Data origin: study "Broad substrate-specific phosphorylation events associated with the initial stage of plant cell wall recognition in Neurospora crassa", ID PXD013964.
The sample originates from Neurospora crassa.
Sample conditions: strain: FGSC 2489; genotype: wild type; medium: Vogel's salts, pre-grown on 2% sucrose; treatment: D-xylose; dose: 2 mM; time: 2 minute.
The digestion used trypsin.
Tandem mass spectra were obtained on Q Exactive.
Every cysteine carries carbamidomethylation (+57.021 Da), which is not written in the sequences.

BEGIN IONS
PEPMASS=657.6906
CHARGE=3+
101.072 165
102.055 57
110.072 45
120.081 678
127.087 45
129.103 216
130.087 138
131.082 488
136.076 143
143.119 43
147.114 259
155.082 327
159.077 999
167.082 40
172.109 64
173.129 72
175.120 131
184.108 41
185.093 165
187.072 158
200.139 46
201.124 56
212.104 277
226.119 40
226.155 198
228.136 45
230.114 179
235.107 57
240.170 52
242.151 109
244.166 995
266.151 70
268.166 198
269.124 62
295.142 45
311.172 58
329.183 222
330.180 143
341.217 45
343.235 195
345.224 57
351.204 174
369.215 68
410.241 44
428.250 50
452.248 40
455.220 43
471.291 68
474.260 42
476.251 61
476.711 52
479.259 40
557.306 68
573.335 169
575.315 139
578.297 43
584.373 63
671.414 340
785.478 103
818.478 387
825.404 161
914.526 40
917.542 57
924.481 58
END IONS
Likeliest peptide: SAAPGLTTSGPNVFSLQVPK (0.99)
PTMs: none
Formula: C88H143N23O28
Calculated monoisotopic mass: 1970.0473 Da
Matched intensity: 77%
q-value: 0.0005
Order not shown by the fragments: S1-A2, P4-N12
Marked peaks: 147.11 y1+ +K; 244.17 y2+ +P; 343.24 y3+ +V; 471.29 y4+ +Q; 584.37 y5+ +L; 671.41 y6+ +S; 818.48 y7+ +F; 917.54 y8+ +V; 159.08 b2+ +SA; 230.11 b3+ +A; 129.10 y1-H2O+; 130.09 y1-NH3+; 226.16 y2-H2O+; 212.10 b3-H2O+; 479.26 b6-H2O+; 825.40 b10-H2O+; 131.08 a2+; 127.09 internal PG-CO; 155.08 internal PG; 173.13 internal SL-CO; 200.14 internal QV-CO; 201.12 internal SL; 226.12 internal APG; 228.14 internal QV; 235.11 internal FS; 242.15 internal LQ; 268.17 internal PGL; 269.12 internal GPN; 311.17 internal PNV; 329.18 internal SLQ; 341.22 internal LQV; 369.22 internal PGLT; 428.25 internal SLQV; 476.25 internal FSLQ; 101.07 Q immonium; 120.08 F immonium